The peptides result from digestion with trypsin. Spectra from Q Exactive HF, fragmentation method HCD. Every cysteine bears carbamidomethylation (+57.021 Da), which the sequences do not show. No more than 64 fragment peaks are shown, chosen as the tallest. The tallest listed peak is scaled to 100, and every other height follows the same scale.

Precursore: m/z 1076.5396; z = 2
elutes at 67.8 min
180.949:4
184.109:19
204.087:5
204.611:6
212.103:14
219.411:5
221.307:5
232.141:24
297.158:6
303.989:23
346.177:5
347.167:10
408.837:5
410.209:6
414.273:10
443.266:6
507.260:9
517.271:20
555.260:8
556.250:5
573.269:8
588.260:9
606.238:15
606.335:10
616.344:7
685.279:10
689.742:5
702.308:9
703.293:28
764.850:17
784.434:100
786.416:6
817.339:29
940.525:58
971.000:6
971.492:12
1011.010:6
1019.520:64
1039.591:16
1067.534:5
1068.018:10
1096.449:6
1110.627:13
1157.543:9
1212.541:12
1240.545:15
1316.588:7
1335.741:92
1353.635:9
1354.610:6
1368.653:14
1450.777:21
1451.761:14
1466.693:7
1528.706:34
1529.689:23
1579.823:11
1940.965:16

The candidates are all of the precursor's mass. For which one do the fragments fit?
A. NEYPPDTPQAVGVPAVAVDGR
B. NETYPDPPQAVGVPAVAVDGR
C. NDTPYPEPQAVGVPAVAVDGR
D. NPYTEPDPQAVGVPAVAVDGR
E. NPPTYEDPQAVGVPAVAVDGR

E, peptide NPPTYEDPQAVGVPAVAVDGR.

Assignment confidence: 0.99
Peaks accounted for:
m/z 232.14: y2
m/z 347.17: y3
m/z 517.27: y5
m/z 616.34: y6
m/z 784.43: y8
m/z 940.53: y10
m/z 1039.59: y11
m/z 1110.63: y12
m/z 1335.74: y14
m/z 1450.78: y15
m/z 1579.82: y16
m/z 1940.97: y19
m/z 971.00: y19^2
m/z 1019.52: y20^2
m/z 212.10: b2
m/z 410.21: b4
m/z 573.27: b5
m/z 702.31: b6
m/z 817.34: b7
m/z 1212.54: b11
m/z 1368.65: b13
m/z 1011.01: y20-NH3^2
m/z 555.26: b5-H2O
m/z 556.25: b5-NH3
m/z 685.28: b6-NH3
m/z 1096.45: b10-NH3
m/z 184.11: a2
m/z 1067.53: precursor-H2O^2
m/z 1068.02: precursor-NH3^2
m/z 297.16: internal PQA
m/z 606.24: internal PTYED
m/z 703.29: internal PPTYED